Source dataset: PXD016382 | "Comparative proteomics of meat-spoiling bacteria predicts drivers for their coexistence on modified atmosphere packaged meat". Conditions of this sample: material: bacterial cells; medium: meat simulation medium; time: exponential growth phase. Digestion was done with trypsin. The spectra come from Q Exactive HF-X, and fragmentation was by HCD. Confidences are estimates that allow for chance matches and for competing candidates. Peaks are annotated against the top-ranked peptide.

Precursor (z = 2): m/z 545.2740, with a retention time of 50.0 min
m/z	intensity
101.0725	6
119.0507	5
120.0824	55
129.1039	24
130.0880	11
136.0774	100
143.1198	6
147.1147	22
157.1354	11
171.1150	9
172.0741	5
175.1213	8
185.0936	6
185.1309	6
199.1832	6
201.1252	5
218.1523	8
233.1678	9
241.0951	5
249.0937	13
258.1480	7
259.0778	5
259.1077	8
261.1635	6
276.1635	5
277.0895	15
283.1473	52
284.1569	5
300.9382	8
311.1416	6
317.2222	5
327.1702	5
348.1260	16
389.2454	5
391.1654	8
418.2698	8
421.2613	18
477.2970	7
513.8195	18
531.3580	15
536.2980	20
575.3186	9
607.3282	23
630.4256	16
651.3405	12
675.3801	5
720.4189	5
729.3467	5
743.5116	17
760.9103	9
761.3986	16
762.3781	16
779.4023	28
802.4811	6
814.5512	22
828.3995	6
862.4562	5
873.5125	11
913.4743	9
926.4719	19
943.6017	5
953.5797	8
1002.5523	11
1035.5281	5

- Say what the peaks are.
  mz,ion
136.08,imm. Y
120.08,imm. F
283.15,a2
779.40,y6
129.10,y1-H2O
147.11,y1
926.47,y7
762.38,y6-NH3
761.40,y6-H2O
651.34,y5
130.09,y1-NH3
233.17,int. FL-CO
391.17,int. FQD
258.15,y2-H2O
101.07,imm. Q
311.14,b2
261.16,int. FL
389.25,y3
276.16,y2

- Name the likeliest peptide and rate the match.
  YFQDFLEK
How sure: near certain
Lower-ranked matches: none
Another precursor seems to contribute: M(ox)EALVLTGIK [z=2] - b2 277.09, y3 317.22, b3 348.13, y4 418.27, y5 531.36, y6 630.43, y7 743.51, y8 814.55